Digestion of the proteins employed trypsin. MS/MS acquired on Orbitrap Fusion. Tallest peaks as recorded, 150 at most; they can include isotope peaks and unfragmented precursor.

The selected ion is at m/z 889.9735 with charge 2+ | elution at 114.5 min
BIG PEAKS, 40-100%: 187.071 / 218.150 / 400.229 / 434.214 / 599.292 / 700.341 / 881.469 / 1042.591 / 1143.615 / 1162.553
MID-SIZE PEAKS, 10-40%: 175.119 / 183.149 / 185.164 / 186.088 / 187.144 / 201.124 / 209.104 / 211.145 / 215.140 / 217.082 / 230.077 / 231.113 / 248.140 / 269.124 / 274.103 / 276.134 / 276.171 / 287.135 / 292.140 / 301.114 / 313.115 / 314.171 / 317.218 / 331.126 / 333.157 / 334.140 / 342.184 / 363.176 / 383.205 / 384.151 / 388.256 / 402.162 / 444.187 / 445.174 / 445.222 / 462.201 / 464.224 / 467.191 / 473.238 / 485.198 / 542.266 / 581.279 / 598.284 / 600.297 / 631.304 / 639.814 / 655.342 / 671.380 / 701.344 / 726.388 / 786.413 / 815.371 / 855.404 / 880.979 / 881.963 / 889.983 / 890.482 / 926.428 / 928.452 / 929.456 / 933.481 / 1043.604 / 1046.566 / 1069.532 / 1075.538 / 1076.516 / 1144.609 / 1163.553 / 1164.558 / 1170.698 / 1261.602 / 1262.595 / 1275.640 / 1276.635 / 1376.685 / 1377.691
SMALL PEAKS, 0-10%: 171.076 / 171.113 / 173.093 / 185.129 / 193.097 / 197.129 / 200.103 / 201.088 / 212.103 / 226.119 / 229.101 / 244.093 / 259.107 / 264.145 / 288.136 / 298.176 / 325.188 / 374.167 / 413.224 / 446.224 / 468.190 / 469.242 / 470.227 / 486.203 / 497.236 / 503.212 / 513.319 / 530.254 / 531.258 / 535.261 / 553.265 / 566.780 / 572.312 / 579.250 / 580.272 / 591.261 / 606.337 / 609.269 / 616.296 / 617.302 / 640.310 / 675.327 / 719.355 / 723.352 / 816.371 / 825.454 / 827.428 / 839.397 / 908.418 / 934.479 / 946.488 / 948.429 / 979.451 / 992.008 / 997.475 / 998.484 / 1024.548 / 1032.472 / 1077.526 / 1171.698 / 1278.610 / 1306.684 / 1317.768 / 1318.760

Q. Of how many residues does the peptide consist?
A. Residue count: 16.

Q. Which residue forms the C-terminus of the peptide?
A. Lysine, K.

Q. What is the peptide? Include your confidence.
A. QFGEFKPMLAELAVAK
Chance of being right: 90%

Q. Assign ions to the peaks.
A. 218.150 is y2, 317.218 is y3, 388.256 is y4, 1042.591 is y10, 1170.698 is y11, 1317.768 is y12, 276.134 is b2, 333.157 is b3, 462.201 is b4, 609.269 is b5, 1278.610 is b11, 639.814 is b11++, 201.124 is y2-NH3, 259.107 is b2-NH3, 444.187 is b4-H2O, 445.174 is b4-NH3, 591.261 is b5-H2O, 719.355 is b6-H2O, 948.429 is b8-NH3, 531.258 is b9-NH3++, 566.780 is b10-NH3++, 1261.602 is b11-NH3, 631.304 is b11-NH3++, 723.352 is b13-NH3++, 248.140 is a2, 880.979 is parent-H2O++, 881.469 is parent-NH3++, 889.983 is parent++, 314.171 is int(LAE), 334.140 is int(FGE), 342.184 is int(PML), 413.224 is int(PMLA), 542.266 is int(PMLAE), 640.310 is b11++ iso1, 881.963 is parent-NH3++ iso1, 890.482 is parent++ iso1, 1043.604 is y10 iso1, 1171.698 is y11 iso1, 1262.595 is b11-NH3 iso1, 1318.760 is y12 iso1

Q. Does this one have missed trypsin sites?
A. Zero missed sites.

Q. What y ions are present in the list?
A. y2, y3, y4, y10, y11 and y12.

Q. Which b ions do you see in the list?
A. b2, b3, b4, b5 and b11.